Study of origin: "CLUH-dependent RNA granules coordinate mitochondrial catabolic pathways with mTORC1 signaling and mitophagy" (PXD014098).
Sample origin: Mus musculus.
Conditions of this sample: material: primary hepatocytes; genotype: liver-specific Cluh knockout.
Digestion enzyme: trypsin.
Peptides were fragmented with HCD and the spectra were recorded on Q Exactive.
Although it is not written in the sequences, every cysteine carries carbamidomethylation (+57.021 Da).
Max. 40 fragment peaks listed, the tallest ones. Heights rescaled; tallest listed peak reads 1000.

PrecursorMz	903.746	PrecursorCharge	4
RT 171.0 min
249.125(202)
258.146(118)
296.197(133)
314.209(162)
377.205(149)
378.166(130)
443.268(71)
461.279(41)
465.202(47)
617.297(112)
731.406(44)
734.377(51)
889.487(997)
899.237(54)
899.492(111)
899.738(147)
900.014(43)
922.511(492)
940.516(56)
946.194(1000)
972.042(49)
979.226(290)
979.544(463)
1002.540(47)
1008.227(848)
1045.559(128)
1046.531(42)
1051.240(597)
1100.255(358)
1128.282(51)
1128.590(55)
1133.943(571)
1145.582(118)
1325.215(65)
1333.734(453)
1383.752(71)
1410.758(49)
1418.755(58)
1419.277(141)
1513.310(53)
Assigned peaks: 377.205 [y3], 972.042 [y16^2], 1333.734 [y23^2], 889.487 [y23^3], 922.511 [y24^3], 946.194 [y25^3], 979.226 [y26^3], 1008.227 [y27^3], 1051.240 [y28^3], 1100.255 [y29^3], 1133.943 [y30^3], 314.209 [b3], 461.279 [b4], 258.146 [y2-18], 1325.215 [y23-17^2], 296.197 [b3-18], 443.268 [b4-18], 899.237 [precursor-18^4], 899.492 [precursor-17^4], 249.125 [internal TF], 378.166 [internal TFE], 465.202 [internal TFES], 899.738 [precursor-17^4+i]
Likeliest peptide: LVTFESVAVPLQQGAEQQRRQPVFISQVVTEK, probable, 90%
Modifications: none; Calculated mass: 3610.9471 Da; Intensity explained: 82%; Backbone bonds with an ion: 10 of 31; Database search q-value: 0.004; Protein: Protein transport protein Sec31A (Sec31a, Q3UPL0); Location: 404-435